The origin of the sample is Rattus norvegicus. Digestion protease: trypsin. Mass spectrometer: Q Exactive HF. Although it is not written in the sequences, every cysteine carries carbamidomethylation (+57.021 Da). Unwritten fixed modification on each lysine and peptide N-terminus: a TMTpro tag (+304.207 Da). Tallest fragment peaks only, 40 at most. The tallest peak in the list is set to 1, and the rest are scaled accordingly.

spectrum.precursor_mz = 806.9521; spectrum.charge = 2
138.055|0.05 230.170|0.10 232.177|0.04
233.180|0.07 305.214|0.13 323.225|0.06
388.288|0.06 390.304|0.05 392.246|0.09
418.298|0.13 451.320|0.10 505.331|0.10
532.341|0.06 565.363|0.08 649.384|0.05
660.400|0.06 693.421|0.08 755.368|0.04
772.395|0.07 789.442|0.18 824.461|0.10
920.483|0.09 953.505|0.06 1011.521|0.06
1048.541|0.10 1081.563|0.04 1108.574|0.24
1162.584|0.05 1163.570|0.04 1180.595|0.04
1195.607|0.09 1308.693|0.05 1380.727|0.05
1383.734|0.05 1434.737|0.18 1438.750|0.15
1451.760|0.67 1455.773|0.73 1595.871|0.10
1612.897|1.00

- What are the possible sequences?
  LNQEMQNK
Confidence in the match: 99%

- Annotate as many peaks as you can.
  intact tag at 305.214; a1 at 390.304; b1 at 418.298; y1 at 451.320; b2 at 532.341; y2 at 565.363; b3 at 660.400; y3 at 693.421; b4 at 789.442; y4 at 824.461; b5 at 920.483; y5 at 953.505; b6 at 1048.541; y6 at 1081.563; b7 at 1162.584; y7 at 1195.607; prec at 1612.897

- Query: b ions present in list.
  b1, b2, b3, b4, b5, b6 and b7.